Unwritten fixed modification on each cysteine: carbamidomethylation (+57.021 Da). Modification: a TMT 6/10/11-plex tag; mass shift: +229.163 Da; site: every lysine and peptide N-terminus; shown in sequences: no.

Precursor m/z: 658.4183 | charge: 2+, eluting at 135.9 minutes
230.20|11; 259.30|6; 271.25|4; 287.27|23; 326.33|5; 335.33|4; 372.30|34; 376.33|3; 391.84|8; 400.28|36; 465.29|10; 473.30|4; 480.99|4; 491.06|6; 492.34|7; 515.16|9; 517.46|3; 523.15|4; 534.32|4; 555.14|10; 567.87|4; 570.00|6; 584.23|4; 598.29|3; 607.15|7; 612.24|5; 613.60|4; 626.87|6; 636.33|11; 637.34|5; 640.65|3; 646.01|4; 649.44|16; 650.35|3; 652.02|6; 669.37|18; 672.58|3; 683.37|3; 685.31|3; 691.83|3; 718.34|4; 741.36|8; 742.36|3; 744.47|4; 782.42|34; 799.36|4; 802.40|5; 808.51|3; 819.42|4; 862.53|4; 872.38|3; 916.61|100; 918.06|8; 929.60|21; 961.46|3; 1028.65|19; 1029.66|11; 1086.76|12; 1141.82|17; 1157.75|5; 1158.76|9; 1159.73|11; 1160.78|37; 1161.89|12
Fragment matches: y4+ at 534.32; y8+ at 916.61; y9+ at 1029.66; b1+ at 287.27; b2+ at 400.28; b4+ at 598.29; b5+ at 669.37; b6+ at 782.42; b7+ at 929.60; b8+ at 1028.65; b9+ at 1141.82; y2-NH3+ at 271.25; y7-NH3+ at 802.40; a1+ at 259.30; a2+ at 372.30; precursor-H2O++ at 649.44
ID: GLPTALFVLR (high)
Mods: only the fixed ones | Error: -0.5 ppm | Share of listed intensity explained: 54% | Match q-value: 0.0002 | Precursor neutral mass: 1314.822 Da | Residues the ladder does not order: P3-T4

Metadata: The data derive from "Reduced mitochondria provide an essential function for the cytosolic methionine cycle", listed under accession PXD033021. Organism(s): Paratrimastix pyriformis. The enzyme used for digestion was trypsin. Instrument: Orbitrap Fusion, CID. Low-resolution MS/MS; allow 0.5 m/z on fragment masses.